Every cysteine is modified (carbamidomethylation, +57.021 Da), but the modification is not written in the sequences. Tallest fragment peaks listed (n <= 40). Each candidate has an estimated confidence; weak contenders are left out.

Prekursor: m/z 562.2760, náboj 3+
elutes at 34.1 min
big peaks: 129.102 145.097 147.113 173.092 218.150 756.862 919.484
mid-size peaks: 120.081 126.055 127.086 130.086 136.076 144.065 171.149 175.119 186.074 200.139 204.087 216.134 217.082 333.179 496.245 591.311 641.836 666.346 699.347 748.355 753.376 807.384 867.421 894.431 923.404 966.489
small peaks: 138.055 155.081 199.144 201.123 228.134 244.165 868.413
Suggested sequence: ATDDTSKVNSGLYDAK (fairly confident, 90%)
Mods: none
Theoretical neutral mass: 1683.7952 Da
Share of listed intensity explained: 70%
Backbone bonds with an ion: 13 of 15
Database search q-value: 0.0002
Precursor neutral mass: 1683.806 Da
Fragment annotation:
129.10	y1-H2O
756.86	y14++
145.10	a2
218.15	y2
147.11	y1
173.09	b2
136.08	imm(Y)
867.42	y8
699.35	y13++
200.14	y2-H2O
966.49	y9
130.09	y1-NH3
641.84	y12++
748.36	y14-NH3++
666.35	y6
753.38	y7
496.25	y4
217.08	TD internal
591.31	y11++
807.38	y15++
333.18	y3
216.13	SK internal
155.08	b2-H2O
201.12	y2-NH3

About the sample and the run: Protein cleavage by trypsin.